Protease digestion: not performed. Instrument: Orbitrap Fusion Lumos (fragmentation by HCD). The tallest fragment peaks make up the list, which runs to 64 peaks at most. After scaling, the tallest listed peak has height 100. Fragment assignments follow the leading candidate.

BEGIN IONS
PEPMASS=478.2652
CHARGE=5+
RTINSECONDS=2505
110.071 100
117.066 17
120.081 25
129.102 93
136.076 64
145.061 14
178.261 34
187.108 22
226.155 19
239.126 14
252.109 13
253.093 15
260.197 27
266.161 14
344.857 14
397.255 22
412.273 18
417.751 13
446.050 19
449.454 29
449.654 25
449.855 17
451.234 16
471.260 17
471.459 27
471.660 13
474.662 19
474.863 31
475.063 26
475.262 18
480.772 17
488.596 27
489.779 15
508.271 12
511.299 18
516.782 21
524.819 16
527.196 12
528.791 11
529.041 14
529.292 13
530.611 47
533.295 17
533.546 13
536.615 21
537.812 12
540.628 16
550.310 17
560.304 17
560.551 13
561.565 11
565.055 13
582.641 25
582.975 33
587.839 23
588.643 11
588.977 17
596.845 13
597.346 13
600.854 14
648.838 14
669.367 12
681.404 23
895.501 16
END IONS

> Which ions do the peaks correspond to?
mz,ion
260.20,y2 +KL
397.26,y3 +H
511.30,y4 +N
681.40,y6 +GL
895.50,y8 +DV
516.78,y9++ +H
344.86,y9+++
648.84,y11++ +TY
449.45,y20^5
145.06,b2 +GS
489.78,b10++
596.85,b12++ +LT
536.62,b15+++ +YHD
588.64,b17+++ +VG
508.27,y9-NH3++
480.77,b10-H2O++
587.84,b12-H2O++
669.37,b13-H2O++
117.07,a2
474.66,precursor-H2O^5
474.86,precursor-NH3^5
110.07,immonium H
136.08,immonium Y
449.65,y20^5 isotope
449.86,y20^5 2nd isotope
475.06,precursor-NH3^5 isotope
475.26,precursor-NH3^5 2nd isotope
588.98,b17+++ isotope
597.35,b12++ isotope

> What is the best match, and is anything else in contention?
GSPKGNRPAILTYHDVGLNHKL
Assignment confidence: 0.99